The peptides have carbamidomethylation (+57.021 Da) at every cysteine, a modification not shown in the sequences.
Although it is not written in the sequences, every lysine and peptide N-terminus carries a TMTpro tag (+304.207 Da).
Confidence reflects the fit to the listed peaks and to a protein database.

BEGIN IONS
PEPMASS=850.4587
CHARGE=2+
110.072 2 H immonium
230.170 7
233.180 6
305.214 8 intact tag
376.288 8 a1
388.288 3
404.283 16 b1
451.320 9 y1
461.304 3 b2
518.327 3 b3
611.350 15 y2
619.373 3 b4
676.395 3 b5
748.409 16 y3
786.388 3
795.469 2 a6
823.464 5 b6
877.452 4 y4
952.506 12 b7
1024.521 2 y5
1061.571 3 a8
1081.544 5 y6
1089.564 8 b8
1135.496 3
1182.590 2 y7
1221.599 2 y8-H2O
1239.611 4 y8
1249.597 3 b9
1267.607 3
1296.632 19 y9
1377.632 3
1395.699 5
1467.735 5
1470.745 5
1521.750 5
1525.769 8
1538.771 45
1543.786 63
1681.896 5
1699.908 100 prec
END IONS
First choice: VGGTGFEHCK
Assignment confidence: 0.99
Lower-ranked matches: none in contention
Modifications: only the fixed ones
Molecular formula: C62[13C]14H120N16[15N]4O21S
Mass error: +1.2 ppm
Cleavages seen: 9 of 9
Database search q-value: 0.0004
From protein: Complement factor B-like (LOC103052347, A0A9F2REA6)
Protein positions: 86-95
Species: Python bivittatus
Stretches of unproven order: none

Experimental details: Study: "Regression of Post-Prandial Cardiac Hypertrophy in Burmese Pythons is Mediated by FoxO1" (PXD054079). The material is from Python bivittatus. Conditions of this sample: material: heart ventricle tissue; mixed: pooled feeding timepoints (TMT multiplex). The proteins had been digested by trypsin. The instrument in this experiment was Q Exactive HF-X. Where isotope peaks gave a fragment's charge, it was converted to its singly charged m/z.